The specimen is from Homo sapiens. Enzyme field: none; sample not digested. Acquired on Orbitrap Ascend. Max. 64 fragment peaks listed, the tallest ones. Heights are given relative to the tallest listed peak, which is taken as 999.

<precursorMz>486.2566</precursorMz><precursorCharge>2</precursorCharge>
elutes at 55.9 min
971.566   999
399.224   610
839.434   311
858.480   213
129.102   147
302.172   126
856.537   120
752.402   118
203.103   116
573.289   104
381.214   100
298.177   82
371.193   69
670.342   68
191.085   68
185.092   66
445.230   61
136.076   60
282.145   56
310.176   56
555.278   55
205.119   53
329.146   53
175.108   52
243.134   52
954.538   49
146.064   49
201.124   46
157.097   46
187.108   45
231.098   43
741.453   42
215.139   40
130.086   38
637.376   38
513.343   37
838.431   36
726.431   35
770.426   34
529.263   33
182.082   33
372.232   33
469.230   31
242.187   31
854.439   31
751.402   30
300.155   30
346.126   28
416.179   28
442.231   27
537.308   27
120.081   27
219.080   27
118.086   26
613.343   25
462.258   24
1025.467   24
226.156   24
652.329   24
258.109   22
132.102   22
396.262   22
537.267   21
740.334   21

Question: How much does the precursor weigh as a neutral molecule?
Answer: The neutral mass is 970.499 Da, from (m/z − 1.00728) × 2.

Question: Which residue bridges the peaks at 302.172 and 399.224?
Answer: The match is proline (P): gap 97.052, residue mass 97.053.

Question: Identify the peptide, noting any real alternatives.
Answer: TTLEQPPSV (99%)

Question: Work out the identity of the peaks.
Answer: y1 118.086; a2 175.108; b2-H2O 185.092; y2-H2O 187.108; b2 203.103; y2 205.119; PPS internal 282.145; b3-H2O 298.177; y3 302.172; LEQ internal 371.193; y4-H2O 381.214; y4 399.224; b4 445.230; b5-H2O 555.278; b5 573.289; b6-H2O 652.329; b6 670.342; y7-H2O 751.402

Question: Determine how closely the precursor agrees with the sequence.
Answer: The error is +1.6 ppm, given a calculated m/z of 486.2558.

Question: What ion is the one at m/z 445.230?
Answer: m/z 445.230 corresponds to b4, i.e. the first 4 residues (TTLE), charge 1+.